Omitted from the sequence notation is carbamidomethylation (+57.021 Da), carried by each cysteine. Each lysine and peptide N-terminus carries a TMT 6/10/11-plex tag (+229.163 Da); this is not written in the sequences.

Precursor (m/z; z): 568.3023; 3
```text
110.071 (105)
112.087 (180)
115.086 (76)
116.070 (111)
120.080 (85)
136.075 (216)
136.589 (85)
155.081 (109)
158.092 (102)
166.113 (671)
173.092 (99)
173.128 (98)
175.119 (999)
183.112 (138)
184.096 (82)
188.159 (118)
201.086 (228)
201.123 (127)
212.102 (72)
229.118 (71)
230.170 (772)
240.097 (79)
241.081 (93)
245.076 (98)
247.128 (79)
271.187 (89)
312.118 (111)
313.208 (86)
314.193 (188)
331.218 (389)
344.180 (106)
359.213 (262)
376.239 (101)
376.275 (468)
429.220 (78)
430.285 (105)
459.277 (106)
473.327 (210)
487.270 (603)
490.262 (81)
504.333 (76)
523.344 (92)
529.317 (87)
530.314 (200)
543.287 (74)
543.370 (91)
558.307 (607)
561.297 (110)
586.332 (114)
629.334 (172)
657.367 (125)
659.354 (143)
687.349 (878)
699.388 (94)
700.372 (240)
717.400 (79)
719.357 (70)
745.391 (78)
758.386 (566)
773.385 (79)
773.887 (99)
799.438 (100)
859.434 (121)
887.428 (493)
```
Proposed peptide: TRTEVFEIS(+79.97)RR
Posterior probability: 55%
Other candidates: T(+79.97)RTEVFEISRR [30%]
Too few site-determining ions to place the modification firmly.
Organism: Homo sapiens
Assignments (first sequence):
175.119 → y1+
166.113 → y2++
887.428 → y6+
331.218 → b1+
717.400 → b4+
359.213 → b4++
158.092 → y1-NH3+
313.208 → y2-H2O+
314.193 → y2-NH3+
699.388 → b4-H2O+
700.372 → b4-NH3+
799.438 → b5-NH3+
112.087 → imm. R-NH3
120.080 → imm. F
230.170 → intact tag

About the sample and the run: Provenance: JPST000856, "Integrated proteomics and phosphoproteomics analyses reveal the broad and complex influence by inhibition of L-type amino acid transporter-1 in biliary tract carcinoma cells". The sample originates from Homo sapiens. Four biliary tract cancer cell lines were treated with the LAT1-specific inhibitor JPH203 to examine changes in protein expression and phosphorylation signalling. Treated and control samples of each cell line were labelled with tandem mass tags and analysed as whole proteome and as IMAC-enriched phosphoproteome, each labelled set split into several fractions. The sample: strain: KKU-213; material: biliary tract cancer cells; extract: whole proteome. Proteins were digested with trypsin. What were the spectra measured on? Q Exactive.